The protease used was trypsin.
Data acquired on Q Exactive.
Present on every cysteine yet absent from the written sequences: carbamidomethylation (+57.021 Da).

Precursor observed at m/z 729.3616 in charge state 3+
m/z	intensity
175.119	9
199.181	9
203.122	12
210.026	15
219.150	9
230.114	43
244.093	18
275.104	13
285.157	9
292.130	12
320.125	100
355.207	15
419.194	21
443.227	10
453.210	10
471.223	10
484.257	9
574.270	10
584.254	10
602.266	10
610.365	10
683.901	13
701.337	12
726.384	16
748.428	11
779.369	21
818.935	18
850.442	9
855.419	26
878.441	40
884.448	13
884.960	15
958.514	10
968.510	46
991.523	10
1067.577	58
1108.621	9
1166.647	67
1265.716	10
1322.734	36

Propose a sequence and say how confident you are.
DGFVMGEGAGVVVLEELEHAK
Reliability: secure

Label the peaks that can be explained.
internal GEG = 244.09, internal GAGV = 285.16, a3 = 292.13, b3 = 320.13, y3 = 355.21, b4 = 419.19, y4 = 484.26, y6 = 726.38, y16++ = 818.94, y7 = 855.42, y17++ = 884.45, y8 = 968.51, y9 = 1067.58, y10 = 1166.65, y11 = 1265.72, y12 = 1322.73

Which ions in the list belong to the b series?
b3 and b4.